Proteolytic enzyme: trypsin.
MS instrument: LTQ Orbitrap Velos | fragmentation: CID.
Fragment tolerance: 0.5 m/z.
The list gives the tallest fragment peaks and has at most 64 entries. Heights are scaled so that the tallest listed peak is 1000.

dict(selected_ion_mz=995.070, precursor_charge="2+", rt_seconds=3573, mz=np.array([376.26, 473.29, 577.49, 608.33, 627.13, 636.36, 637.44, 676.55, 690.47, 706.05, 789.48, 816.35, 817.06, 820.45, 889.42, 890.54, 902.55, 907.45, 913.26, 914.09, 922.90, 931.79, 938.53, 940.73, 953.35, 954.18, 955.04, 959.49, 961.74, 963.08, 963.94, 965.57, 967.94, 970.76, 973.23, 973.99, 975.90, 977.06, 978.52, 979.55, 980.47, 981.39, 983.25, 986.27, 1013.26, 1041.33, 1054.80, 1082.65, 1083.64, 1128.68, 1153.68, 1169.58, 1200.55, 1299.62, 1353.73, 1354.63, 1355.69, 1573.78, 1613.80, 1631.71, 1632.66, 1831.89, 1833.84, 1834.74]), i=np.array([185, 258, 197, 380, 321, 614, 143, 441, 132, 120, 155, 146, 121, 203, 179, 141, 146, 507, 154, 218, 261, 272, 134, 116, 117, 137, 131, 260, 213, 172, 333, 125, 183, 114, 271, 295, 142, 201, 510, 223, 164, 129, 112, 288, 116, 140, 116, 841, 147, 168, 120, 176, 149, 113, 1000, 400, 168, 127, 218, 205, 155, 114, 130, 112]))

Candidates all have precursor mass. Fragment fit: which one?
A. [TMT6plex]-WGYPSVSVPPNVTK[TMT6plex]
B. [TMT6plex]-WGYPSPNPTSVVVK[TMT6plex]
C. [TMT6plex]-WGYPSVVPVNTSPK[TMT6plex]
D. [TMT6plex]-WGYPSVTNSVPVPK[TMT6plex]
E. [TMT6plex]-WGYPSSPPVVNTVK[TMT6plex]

Answer: E
A count of matched b and y ions gives 11 for A, 9 for B, 8 for C, 8 for D and 14 for E.

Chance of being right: 99%
Assigned peaks:
376.26  y1
473.29  b2
608.33  a3
636.36  b3
637.44  b3 isotope
690.47  y4
789.48  y5
820.45  b5
889.42  b6-H2O
907.45  b6
986.27  prec-H2O++
1082.65  y8
1083.64  y8 isotope
1169.58  y9
1200.55  b9
1299.62  b10
1353.73  y11
1354.63  y11 isotope
1573.78  y13
1613.80  b13